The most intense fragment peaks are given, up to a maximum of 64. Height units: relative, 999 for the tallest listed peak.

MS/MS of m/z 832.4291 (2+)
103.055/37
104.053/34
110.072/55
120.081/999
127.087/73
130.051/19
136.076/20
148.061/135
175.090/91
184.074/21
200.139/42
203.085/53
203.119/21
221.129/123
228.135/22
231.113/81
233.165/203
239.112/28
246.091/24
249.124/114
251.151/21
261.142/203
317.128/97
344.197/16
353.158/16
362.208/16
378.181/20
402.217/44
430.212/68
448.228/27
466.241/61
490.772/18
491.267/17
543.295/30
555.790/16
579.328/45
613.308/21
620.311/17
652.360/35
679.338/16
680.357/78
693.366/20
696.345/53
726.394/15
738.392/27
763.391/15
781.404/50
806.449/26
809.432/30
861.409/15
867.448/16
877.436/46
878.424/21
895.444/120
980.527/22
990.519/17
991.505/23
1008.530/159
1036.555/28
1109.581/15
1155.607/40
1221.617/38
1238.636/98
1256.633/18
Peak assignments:
148.061 y1
261.142 y2
203.085 b2
317.128 b3
430.212 b4
543.295 b5
680.357 b6
781.404 b7
895.444 b8
448.228 b8++
1008.530 b9
1155.607 b10
1256.633 b11
130.051 y1-H2O
763.391 b7-H2O
877.436 b8-H2O
878.424 b8-NH3
990.519 b9-H2O
991.505 b9-NH3
1238.636 b11-H2O
620.311 b11-NH3++
693.366 b12-H2O++
175.090 a2
402.217 a4
652.360 a6
867.448 a8
200.139 internal NI-CO
221.129 internal FT-CO
228.135 internal NI
231.113 internal FT-H2O
239.112 internal HT
246.091 internal MN
249.124 internal FT
251.151 internal LH
344.197 internal LFT-H2O
353.158 internal HTN
362.208 internal LFT
466.241 internal LHTN
104.053 M immonium
110.072 H immonium
120.081 F immonium
Leading candidate: AMNILHTNLFTFLE
Confidence in the match: 99%
Competing matches: n/a
Modified residues: none
Chemical formula: C77H118N18O21S
Monoisotopic mass: 1662.8440 Da
Matched intensity: 80%
Source protein: Aspartokinase (NCU04118, Q1K7N1)
Location: 509-522
Taxon: Neurospora crassa
Measured neutral mass: 1662.844 Da

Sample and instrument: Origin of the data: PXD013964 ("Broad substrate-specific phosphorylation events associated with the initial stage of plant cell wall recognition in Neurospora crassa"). The biological source of the sample is Neurospora crassa. Sample conditions: strain: FGSC 2489; genotype: wild type; medium: Vogel's salts, pre-grown on 2% sucrose; treatment: D-galacturonic acid + L-rhamnose; dose: 1 mM each; time: 2 minute. Peptides were generated by digestion with trypsin. Acquisition instrument: Q Exactive.